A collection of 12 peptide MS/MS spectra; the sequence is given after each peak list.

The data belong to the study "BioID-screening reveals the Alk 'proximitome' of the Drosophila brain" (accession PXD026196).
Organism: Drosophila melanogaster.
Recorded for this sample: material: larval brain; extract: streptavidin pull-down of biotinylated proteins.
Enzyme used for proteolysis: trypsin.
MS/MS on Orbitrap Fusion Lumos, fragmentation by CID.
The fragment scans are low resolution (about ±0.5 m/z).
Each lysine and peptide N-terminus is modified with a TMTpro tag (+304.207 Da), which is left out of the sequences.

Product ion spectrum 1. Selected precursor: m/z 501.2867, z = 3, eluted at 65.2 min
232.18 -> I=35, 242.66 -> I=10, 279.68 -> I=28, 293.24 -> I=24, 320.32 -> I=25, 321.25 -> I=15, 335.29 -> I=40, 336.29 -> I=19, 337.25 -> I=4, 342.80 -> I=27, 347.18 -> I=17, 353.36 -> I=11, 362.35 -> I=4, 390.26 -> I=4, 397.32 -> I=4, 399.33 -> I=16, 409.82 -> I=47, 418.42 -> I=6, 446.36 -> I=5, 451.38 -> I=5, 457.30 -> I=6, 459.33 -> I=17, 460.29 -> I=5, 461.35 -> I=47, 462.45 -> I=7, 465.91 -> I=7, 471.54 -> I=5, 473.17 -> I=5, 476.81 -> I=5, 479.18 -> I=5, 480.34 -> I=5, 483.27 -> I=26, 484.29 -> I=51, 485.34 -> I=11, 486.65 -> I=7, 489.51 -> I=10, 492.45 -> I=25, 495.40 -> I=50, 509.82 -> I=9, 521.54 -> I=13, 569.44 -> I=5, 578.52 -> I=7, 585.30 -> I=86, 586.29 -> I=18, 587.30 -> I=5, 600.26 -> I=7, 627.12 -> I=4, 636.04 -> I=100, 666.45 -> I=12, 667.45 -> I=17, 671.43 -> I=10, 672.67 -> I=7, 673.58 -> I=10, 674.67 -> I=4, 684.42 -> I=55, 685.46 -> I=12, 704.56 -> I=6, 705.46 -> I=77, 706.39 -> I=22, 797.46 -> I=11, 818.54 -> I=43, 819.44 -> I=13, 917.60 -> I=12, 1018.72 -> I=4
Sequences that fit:
1. GVPFLVTHDGR - 99%
Share of listed intensity explained: 74%
Annotation: y2 (232.18) | y4++ (242.66) | b3++ (279.68) | y5++ (293.24) | y6++ (342.80) | y3 (347.18) | b4++ (353.36) | b1 (362.35) | y7-H2O++ (390.26) | y7++ (399.33) | b5++ (409.82) | b6++ (459.33) | b2 (461.35) | b2 isotope (462.45) | y4 (484.29) | y4 isotope (485.34) | precursor-H2O+++ (495.40) | b7++ (509.82) | y9++ (521.54) | b8-H2O++ (569.44) | b8++ (578.52) | y5 (585.30) | y5 isotope (586.29) | b9++ (636.04) | y6 (684.42) | y6 isotope (685.46) | b4 (705.46) | b4 isotope (706.39) | y7 (797.46) | b5 (818.54) | b5 isotope (819.44) | b6 (917.60) | b7 (1018.72)

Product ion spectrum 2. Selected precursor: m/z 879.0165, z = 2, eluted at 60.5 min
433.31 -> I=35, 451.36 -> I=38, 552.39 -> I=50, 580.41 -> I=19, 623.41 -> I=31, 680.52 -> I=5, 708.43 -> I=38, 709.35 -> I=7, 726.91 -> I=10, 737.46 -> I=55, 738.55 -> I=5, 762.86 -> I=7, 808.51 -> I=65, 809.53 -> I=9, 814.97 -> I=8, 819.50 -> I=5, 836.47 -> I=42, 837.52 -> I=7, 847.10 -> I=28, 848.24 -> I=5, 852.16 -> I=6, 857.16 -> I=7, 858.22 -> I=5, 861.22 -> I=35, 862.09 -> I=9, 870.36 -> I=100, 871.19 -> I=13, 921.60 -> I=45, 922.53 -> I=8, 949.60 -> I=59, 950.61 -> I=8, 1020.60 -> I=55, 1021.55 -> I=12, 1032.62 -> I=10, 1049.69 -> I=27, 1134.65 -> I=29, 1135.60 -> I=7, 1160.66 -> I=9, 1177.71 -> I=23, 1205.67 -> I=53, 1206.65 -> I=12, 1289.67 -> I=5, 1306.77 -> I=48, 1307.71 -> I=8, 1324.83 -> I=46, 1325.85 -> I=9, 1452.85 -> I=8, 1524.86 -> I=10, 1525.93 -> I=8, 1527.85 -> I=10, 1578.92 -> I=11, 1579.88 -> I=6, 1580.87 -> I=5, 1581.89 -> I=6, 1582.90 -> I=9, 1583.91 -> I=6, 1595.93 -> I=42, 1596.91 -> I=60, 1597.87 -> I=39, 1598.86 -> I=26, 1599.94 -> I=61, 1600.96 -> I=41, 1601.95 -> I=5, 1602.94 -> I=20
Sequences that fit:
1. QFQQLANATK - 99%
Share of listed intensity explained: 65%
Annotation: b1 (433.31) | y1 (451.36) | y2 or a2 (552.39) | b2 (580.41) | y3 (623.41) | a3 (680.52) | b3 (708.43) | b3 isotope (709.35) | y4 (737.46) | y4 isotope (738.55) | y5 (808.51) | y5 isotope (809.53) | b4-NH3 (819.50) | b4 (836.47) | b4 isotope (837.52) | precursor-H2O++ (870.36) | y6 (921.60) | y6 isotope (922.53) | b5 (949.60) | b5 isotope (950.61) | b6 (1020.60) | b6 isotope (1021.55) | y7-NH3 (1032.62) | y7 (1049.69) | b7 (1134.65) | b7 isotope (1135.60) | y8-NH3 (1160.66) | y8 (1177.71) | b8 (1205.67) | b8 isotope (1206.65) | b9-NH3 (1289.67) | b9 (1306.77) | y9 (1324.83) | y9 isotope (1325.85)

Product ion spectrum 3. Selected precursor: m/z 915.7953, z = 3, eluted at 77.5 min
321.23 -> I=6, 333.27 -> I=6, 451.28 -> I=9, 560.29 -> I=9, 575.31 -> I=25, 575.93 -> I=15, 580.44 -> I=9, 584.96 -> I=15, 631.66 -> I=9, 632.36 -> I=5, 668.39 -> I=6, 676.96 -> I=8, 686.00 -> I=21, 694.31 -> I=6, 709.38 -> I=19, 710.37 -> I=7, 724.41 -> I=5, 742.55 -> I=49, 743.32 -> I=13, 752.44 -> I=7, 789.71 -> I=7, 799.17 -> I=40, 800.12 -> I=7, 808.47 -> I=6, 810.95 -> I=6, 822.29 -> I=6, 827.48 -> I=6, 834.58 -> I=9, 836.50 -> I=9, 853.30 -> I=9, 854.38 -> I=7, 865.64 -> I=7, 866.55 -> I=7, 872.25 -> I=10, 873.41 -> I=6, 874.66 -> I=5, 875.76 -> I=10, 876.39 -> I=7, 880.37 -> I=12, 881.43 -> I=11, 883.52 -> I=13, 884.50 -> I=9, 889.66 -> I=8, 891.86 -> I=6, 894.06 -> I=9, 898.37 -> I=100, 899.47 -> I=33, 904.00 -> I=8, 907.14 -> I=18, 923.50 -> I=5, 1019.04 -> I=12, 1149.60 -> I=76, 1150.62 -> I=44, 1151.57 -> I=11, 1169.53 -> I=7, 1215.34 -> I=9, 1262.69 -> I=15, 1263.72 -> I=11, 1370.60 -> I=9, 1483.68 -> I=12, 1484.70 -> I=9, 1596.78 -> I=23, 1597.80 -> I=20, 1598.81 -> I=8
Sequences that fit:
1. DNM(+15.99)ATSDLSDILPEDVEEK - 99%
Share of listed intensity explained: 51%
Annotation: y1 (451.28) | y7++ (575.31) | y2 (580.44) | b8++ (584.96) | b10-H2O++ (676.96) | b10++ (686.00) | y3 (709.38) | y3 isotope (710.37) | a4 (724.41) | b11++ (742.55) | b4 (752.44) | b12++ (799.17) | y4 (808.47) | b5 (853.30) | y5 (923.50) | b16++ (1019.04) | y7 (1149.60) | y7 isotope (1150.62) | y8 (1262.69) | y8 isotope (1263.72) | b10 (1370.60) | b11 (1483.68) | b11 isotope (1484.70) | b12 (1596.78) | b12 isotope (1597.80)

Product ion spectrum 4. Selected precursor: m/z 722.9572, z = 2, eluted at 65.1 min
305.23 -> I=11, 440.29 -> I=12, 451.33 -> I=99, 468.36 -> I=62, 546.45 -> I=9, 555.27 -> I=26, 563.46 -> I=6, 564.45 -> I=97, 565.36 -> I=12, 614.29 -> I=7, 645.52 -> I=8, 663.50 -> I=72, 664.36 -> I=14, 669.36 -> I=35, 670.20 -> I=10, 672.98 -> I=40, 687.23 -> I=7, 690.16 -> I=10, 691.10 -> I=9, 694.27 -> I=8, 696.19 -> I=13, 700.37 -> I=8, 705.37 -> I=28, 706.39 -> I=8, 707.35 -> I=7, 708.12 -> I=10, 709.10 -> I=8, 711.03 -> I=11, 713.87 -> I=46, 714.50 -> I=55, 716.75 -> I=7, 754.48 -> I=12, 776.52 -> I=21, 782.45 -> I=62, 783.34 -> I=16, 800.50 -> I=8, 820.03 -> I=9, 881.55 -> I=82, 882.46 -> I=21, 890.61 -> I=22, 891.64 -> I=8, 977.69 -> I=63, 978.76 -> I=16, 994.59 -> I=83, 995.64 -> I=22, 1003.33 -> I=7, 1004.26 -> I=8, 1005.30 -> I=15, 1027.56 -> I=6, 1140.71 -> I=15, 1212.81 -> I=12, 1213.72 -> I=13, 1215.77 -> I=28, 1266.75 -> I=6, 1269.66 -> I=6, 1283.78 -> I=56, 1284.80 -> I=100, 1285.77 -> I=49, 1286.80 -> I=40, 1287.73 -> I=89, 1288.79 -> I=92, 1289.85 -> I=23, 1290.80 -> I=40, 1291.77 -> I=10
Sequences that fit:
1. YSNIVLK - 99%
Share of listed intensity explained: 51%
Annotation: a1 (440.29) | y1 (451.33) | b1 (468.36) | y2-H2O (546.45) | b2 (555.27) | y2 (564.45) | y2 isotope (565.36) | y3-H2O (645.52) | y3 (663.50) | y3 isotope (664.36) | b3 (669.36) | b3 isotope (670.20) | precursor-H2O++ (713.87) | a4 (754.48) | y4 (776.52) | b4 (782.45) | b4 isotope (783.34) | b5 (881.55) | b5 isotope (882.46) | y5 (890.61) | y5 isotope (891.64) | y6 (977.69) | y6 isotope (978.76) | b6 (994.59) | b6 isotope (995.64)

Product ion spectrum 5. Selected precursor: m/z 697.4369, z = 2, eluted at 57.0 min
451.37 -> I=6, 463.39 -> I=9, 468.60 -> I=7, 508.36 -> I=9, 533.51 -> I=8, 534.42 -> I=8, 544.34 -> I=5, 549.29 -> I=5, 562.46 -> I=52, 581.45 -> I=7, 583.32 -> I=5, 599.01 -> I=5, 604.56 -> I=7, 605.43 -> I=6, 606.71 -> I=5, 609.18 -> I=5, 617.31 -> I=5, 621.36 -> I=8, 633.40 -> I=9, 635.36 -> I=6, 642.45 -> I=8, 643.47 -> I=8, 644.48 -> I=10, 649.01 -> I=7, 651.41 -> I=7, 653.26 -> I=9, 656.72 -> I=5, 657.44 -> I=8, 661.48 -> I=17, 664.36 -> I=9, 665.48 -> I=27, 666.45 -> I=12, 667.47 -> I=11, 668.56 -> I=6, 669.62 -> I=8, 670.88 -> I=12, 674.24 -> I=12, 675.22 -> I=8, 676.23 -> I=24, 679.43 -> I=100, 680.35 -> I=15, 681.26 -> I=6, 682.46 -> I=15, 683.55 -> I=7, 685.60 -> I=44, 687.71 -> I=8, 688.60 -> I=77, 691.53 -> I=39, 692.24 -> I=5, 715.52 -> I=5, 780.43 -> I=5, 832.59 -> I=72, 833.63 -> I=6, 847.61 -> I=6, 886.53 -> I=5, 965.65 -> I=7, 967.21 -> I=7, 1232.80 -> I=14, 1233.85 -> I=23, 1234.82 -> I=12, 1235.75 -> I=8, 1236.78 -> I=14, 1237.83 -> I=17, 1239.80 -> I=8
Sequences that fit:
1. GTVPNLGK - 90%
Share of listed intensity explained: 28%
Annotation: y1 (451.37) | b2 (463.39) | y2 (508.36) | b3-H2O (544.34) | b3 (562.46) | y3-NH3 (604.56) | y3 (621.36) | precursor-H2O++ (688.60) | y5 (832.59) | y5 isotope (833.63) | b6 (886.53)

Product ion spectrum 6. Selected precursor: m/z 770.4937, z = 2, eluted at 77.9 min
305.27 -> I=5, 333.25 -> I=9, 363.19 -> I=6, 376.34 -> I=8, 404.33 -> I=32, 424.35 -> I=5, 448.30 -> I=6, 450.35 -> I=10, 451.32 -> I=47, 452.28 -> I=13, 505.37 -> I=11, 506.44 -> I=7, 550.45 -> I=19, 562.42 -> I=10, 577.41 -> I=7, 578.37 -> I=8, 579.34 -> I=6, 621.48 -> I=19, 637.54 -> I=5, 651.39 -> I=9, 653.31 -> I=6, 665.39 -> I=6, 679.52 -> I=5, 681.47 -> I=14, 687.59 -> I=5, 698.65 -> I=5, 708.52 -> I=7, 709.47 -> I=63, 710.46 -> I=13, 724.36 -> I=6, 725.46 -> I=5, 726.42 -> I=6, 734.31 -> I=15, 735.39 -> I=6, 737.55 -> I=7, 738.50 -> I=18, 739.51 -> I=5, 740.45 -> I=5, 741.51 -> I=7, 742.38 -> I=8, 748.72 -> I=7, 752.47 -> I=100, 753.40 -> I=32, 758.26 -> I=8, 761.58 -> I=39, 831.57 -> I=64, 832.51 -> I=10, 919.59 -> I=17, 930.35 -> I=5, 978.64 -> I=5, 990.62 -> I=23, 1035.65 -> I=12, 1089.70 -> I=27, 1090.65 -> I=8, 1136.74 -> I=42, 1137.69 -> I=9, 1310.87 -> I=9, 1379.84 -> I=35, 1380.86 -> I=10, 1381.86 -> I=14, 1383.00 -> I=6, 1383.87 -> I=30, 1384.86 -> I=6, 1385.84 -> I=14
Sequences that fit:
1. VTGFPLAVK - 99%
Share of listed intensity explained: 51%
Annotation: a1 (376.34) | b1 (404.33) | y1 (451.32) | y1 isotope (452.28) | b2 (505.37) | y2 (550.45) | b3 (562.42) | y3 (621.48) | a4 (681.47) | b4 (709.47) | b4 isotope (710.46) | precursor-H2O++ (761.58) | y5 (831.57) | y5 isotope (832.51) | b6 (919.59) | y6 (978.64) | b7 (990.62) | y7 (1035.65) | b8 (1089.70) | b8 isotope (1090.65) | y8 (1136.74) | y8 isotope (1137.69)

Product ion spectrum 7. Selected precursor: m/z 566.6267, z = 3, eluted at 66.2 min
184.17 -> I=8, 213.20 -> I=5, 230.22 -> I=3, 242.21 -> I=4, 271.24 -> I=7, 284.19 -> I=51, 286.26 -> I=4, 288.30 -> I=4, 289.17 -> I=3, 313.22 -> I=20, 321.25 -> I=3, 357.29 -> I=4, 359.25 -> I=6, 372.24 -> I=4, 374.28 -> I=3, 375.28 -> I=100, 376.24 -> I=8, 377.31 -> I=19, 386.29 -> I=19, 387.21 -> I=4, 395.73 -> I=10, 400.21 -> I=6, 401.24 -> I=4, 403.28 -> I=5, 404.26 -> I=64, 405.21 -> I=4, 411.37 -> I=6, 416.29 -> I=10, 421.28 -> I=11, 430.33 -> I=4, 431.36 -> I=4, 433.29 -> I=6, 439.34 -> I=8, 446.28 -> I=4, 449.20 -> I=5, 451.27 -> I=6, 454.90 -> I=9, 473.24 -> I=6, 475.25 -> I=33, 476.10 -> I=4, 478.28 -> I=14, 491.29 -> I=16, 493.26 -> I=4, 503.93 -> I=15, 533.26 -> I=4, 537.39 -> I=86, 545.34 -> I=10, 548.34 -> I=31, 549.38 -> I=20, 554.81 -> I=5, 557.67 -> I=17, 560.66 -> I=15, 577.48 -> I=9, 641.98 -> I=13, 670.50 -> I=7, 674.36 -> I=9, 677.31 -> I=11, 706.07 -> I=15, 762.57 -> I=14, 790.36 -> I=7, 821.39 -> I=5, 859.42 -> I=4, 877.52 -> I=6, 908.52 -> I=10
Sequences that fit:
1. ENELSFEEGAIR - 90%
Share of listed intensity explained: 29%
Annotation: y2-NH3 (271.24) | y2 (288.30) | y3 (359.25) | b4++ (395.73) | y7++ (411.37) | y4 (416.29) | b5++ (439.34) | y8++ (454.90) | b6-H2O++ (503.93) | y5 (545.34) | b2 (548.34) | precursor-H2O+++ (560.66) | b7++ (577.48) | b8++ (641.98) | b9++ (670.50) | y6 (674.36) | b3 (677.31) | b10++ (706.07) | b11++ (762.57) | b4 (790.36) | y7 (821.39) | b5 (877.52) | y8 (908.52)

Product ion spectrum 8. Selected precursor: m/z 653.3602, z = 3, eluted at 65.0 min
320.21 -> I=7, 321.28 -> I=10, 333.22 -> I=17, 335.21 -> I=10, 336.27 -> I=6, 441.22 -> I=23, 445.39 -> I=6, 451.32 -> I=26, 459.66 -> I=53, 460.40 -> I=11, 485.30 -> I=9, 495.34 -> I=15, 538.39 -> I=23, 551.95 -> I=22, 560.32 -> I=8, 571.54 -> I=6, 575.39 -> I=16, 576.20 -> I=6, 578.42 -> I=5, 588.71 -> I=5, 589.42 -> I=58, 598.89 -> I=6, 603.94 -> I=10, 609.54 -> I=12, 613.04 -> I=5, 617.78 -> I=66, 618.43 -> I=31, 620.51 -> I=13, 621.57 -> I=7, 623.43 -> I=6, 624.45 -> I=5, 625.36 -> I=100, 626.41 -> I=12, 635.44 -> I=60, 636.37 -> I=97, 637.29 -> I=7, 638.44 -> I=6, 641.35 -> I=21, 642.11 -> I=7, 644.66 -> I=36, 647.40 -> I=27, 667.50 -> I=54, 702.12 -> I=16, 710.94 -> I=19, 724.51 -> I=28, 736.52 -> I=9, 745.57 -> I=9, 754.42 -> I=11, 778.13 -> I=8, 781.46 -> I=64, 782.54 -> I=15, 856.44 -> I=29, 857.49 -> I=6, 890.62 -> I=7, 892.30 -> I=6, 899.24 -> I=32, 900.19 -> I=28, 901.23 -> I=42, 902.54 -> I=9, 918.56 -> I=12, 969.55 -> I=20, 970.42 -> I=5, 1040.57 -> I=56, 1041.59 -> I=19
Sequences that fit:
1. VYCGEIAHGVSSK - 99%
Share of listed intensity explained: 59%
Annotation: y1 (451.32) | y6++ (459.66) | b6++ (485.30) | y7++ (495.34) | y2 (538.39) | y8++ (551.95) | b8++ (589.42) | b9++ (617.78) | y3 (625.36) | y3 isotope (626.41) | y10++ (644.66) | precursor-H2O+++ (647.40) | b10++ (667.50) | b11-H2O++ (702.12) | b11++ (710.94) | y4 (724.51) | b12-H2O++ (745.57) | b12++ (754.42) | y12++ (778.13) | y5 (781.46) | y5 isotope (782.54) | b5 (856.44) | b5 isotope (857.49) | y6 (918.56) | b6 (969.55) | b6 isotope (970.42) | b7 (1040.57) | b7 isotope (1041.59)

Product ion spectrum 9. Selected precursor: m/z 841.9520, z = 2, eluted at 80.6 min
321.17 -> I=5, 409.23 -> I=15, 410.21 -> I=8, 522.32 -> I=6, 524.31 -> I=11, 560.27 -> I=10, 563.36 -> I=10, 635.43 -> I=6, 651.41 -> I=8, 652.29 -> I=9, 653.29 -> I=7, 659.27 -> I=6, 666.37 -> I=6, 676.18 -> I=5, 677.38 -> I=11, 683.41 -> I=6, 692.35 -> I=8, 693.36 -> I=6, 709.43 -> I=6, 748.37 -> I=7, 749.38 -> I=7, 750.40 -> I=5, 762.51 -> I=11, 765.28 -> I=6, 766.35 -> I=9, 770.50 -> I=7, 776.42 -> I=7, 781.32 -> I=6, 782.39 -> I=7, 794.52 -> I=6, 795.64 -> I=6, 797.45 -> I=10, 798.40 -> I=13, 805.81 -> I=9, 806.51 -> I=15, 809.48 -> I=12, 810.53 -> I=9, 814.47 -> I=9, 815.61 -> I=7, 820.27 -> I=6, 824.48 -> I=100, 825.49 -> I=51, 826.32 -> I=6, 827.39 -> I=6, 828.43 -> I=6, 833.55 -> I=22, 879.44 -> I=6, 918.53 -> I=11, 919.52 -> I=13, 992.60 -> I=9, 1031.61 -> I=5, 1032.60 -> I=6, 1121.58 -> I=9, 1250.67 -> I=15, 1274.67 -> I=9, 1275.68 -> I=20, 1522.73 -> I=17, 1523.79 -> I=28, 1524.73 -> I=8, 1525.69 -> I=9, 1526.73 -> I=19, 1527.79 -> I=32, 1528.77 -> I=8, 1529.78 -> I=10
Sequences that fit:
1. EEELLLQDFSR - 90%
Share of listed intensity explained: 13%
Annotation: y3 (409.23) | y4 (524.31) | b2 (563.36) | y5-NH3 (635.43) | y5 (652.29) | b3 (692.35) | y6-NH3 (748.37) | y6 (765.28) | b5 (918.53) | b6 (1031.61) | b8 (1274.67)

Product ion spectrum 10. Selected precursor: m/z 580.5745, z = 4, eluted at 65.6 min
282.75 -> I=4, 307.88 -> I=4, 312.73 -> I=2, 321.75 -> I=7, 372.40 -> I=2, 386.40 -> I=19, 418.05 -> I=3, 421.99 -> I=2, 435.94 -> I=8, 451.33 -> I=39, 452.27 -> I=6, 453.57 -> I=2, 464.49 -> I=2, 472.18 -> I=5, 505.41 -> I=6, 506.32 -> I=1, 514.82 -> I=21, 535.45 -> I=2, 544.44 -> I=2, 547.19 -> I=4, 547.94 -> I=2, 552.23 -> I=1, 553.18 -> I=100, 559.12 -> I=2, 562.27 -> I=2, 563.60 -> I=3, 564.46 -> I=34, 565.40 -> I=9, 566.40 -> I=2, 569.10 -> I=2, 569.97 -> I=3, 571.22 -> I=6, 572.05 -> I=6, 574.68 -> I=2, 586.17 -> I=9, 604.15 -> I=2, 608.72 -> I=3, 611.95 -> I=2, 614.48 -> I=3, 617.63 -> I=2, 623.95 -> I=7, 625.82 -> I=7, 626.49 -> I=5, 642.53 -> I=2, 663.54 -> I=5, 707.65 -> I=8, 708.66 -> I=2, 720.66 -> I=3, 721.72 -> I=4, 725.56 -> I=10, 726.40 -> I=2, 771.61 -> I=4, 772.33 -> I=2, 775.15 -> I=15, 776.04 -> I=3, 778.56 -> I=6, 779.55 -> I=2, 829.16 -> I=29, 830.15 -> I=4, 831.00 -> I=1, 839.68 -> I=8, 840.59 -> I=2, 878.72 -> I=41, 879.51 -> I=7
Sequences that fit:
1. LSHEVGWHYQDVIK - 99%
Share of listed intensity explained: 71%
Annotation: b4++ (386.40) | y1 (451.33) | y1 isotope (452.27) | b2 (505.41) | b2 isotope (506.32) | b10+++ (514.82) | b11+++ (553.18) | y2 (564.46) | y2 isotope (565.40) | b12+++ (586.17) | a3 (614.48) | y3 (663.54) | y9++ (725.56) | y10++ (775.15) | y4 (778.56) | y4 isotope (779.55) | b11++ (829.16) | y11++ (839.68) | b12++ (878.72)

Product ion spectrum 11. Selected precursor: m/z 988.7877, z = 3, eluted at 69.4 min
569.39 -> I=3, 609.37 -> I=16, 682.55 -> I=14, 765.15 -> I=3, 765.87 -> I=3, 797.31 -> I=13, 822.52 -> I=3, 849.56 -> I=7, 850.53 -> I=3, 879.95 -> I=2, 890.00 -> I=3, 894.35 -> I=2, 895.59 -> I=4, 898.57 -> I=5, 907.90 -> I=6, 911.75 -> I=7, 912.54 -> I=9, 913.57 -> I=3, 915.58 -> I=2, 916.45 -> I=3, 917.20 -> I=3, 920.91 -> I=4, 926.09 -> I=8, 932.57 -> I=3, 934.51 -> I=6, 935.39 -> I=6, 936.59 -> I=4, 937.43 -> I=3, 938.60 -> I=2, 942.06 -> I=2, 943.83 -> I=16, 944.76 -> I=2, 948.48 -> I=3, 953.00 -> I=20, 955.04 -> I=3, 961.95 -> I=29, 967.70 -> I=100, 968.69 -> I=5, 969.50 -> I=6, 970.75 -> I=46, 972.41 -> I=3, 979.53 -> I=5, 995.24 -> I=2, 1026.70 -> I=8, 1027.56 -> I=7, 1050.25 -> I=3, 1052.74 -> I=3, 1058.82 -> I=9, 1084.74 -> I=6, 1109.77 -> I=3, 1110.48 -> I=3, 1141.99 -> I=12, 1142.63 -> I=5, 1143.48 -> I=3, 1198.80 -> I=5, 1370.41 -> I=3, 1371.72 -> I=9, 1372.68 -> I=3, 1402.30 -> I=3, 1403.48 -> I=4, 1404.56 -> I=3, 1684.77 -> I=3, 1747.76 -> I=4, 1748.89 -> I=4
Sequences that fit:
1. QEATDRPDGGM(+15.99)DNDDDDDIPLLAR - 90%
Share of listed intensity explained: 27%
Annotation: y5 (569.39) | b8++ (609.37) | y6 (682.55) | b12++ (797.31) | b5 (849.56) | b5 isotope (850.53) | y8-NH3 (895.59) | y8 (912.54) | y8 isotope (913.57) | b15++ (969.50) | b16++ (1026.70) | y19++ (1058.82) | b18++ (1141.99) | y10 (1142.63) | y10 isotope (1143.48) | y12 (1371.72) | y12 isotope (1372.68) | y16 (1747.76) | y16 isotope (1748.89)

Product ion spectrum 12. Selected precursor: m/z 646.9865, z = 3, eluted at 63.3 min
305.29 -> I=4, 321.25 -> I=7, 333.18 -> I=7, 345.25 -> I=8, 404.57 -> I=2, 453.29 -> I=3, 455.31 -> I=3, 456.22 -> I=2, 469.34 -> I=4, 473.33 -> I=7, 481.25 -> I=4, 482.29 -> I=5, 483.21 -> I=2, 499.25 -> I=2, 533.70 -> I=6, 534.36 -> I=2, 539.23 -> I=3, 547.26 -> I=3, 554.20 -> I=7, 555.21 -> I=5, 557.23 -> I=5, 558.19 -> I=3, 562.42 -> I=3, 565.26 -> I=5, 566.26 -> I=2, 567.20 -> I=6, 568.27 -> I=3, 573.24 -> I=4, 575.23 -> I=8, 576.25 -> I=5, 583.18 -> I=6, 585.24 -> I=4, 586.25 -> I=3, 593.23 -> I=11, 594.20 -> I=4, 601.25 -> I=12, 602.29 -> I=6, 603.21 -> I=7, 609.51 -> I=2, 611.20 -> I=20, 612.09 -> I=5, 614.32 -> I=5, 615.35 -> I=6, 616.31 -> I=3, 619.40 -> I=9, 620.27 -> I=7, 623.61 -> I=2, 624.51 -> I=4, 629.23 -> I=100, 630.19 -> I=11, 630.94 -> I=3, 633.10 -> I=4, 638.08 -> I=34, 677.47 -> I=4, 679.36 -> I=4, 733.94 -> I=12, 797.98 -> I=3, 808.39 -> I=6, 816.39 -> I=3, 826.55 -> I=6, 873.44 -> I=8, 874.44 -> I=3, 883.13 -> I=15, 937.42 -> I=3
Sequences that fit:
1. STWEEEGDDIQGLR - 90%
Share of listed intensity explained: 19%
Annotation: y3 (345.25) | y4 (473.33) | b8-H2O++ or b8-NH3++ (611.20) | b3 (679.36) | b10++ (733.94) | b4 (808.39) | y7 (816.39) | y8 (873.44) | y8 isotope (874.44) | b13++ (883.13) | b5 (937.42)